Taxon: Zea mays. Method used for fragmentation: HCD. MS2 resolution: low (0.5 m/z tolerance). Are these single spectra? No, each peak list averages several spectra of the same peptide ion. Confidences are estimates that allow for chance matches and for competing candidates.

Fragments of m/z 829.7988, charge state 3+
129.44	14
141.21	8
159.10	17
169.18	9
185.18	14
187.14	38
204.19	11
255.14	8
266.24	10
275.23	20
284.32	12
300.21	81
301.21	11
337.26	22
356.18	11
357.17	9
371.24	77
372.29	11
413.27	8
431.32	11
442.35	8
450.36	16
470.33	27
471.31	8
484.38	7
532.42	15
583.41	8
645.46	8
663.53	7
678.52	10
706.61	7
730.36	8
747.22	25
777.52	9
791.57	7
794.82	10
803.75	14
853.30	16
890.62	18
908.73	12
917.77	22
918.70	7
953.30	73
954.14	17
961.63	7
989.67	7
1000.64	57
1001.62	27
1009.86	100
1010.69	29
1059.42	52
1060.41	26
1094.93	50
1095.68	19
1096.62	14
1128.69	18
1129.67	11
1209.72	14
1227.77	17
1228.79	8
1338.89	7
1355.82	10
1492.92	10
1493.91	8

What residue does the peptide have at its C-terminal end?
K, lysine.

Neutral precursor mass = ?
2486.375 Da = 3 × (m/z − 1.00728).

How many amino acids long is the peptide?
The peptide has 24 residues.

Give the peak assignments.
204.19 (y2 +GK), 275.23 (y3 +A), 431.32 (y5 +GV), 532.42 (y6 +T), 645.46 (y7 +I), 1000.64 (y10 +PEE), 1128.69 (y11 +K), 1227.77 (y12 +V), 1355.82 (y13 +Q), 678.52 (y13²⁺), 1492.92 (y14 +H), 747.22 (y14²⁺), 803.75 (y15²⁺ +L), 853.30 (y16²⁺ +V), 917.77 (y17²⁺ +E), 953.30 (y18²⁺ +A), 1009.86 (y19²⁺ +I), 1059.42 (y20²⁺ +V), 706.61 (y20³⁺), 1094.93 (y21²⁺ +A), 730.36 (y21³⁺), 791.57 (y23³⁺ +AL), 187.14 (b2 +DA), 300.21 (b3 +L), 371.24 (b4 +A), 470.33 (b5 +V), 583.41 (b6 +I), 413.27 (y5-H2O), 1209.72 (y12-H2O), 1338.89 (y13-NH3), 908.73 (y17-H2O²⁺), 169.18 (b2-H2O), 159.10 (a2), 442.35 (a5), 372.29 (b4+i), 471.31 (b5+i), 1001.62 (y10+i), 1129.67 (y11+i), 1228.79 (y12+i), 1493.91 (y14+i)

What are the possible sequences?
1. DALAVIAEVLHQVKPEEITGVAGK (confident)

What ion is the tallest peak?
m/z 1009.86, ion y19²⁺, the last 19 residues (IAEVLHQVKPEEITGVAGK), charge 2+.

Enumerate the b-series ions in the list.
b2, b3, b4, b5 and b6.